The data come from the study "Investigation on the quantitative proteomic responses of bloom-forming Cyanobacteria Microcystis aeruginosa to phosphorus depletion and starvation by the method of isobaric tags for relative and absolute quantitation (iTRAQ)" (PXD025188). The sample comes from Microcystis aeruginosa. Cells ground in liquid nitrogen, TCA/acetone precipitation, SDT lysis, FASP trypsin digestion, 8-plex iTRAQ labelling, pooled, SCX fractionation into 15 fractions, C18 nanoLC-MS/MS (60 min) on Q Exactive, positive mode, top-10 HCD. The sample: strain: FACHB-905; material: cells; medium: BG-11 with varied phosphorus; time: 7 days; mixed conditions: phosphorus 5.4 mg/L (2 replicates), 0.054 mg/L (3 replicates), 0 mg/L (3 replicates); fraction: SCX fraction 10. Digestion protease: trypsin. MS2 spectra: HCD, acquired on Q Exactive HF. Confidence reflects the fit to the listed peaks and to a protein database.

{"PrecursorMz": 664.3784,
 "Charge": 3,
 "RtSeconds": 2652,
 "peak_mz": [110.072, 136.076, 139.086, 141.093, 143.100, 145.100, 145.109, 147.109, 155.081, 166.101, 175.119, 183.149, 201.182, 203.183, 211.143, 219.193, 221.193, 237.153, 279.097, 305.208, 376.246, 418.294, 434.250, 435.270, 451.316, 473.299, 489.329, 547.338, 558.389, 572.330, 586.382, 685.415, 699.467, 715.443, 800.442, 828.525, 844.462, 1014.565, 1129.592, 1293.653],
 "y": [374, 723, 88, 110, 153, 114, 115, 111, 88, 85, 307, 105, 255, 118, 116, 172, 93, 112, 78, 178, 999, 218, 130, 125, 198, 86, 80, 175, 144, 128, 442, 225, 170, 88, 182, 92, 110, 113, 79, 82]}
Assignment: (+304.21)-APIIYDTIDLHFLR
Match probability: 0.99
Other contenders: nothing close
PTMs: an iTRAQ 8-plex tag on the N-terminus
Chemical formula: C87[13C]7H147N22[15N]O24
Backbone bonds with an ion: 11 of 13
Protein: Glycosyl transferase family 2 (MAE_53190, B0JYA3)
Location: 441-454
Precursor neutral mass: 1990.113 Da
Stretches of unproven order: T7-I8, F12-L13
Ion assignments: y_1 +R at 175.119, y_3 +FL at 435.270, y_4 +H at 572.330, y_5 +L at 685.415, y_6 +D at 800.442, y_8 +TI at 1014.565, y_9 +D at 1129.592, b_1 +(+304.21)-A at 376.246, b_2 +P at 473.299, b_3 +I at 586.382, b_4 +I at 699.467, a_3 at 558.389, PI-CO internal at 183.149, PI internal at 211.143, YD internal at 279.097, imm. H at 110.072, imm. Y at 136.076, intact tag at 305.208